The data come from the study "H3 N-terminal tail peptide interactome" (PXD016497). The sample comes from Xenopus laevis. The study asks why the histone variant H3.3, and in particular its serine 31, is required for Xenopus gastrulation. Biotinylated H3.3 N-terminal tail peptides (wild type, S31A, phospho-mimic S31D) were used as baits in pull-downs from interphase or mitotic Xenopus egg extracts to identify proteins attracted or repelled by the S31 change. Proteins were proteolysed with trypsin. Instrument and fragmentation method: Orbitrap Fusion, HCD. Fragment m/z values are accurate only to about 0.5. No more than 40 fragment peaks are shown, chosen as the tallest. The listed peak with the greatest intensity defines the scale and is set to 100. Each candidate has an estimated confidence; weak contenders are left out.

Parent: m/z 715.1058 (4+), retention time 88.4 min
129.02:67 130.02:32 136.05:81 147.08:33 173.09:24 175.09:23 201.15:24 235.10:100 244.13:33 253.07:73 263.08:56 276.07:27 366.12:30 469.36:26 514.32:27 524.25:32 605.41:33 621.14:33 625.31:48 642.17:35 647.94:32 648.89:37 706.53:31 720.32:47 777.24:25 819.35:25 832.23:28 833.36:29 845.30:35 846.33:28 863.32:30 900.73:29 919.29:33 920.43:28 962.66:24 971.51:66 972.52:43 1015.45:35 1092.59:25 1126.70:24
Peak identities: 175.09 [y1] | 524.25 [y4] | 625.31 [y5] | 971.51 [y16++] | 253.07 [b2] | 366.12 [b3] | 1126.70 [b10] | 900.73 [b15++] | 962.66 [y16-H2O++] | 136.05 [imm Y]
Peptide call: DHLYGTLDPNTREWTDGLFTHVLR via the M+1 peak [65%]
Precursor neutral mass: 2856.394 Da (M+1 peak)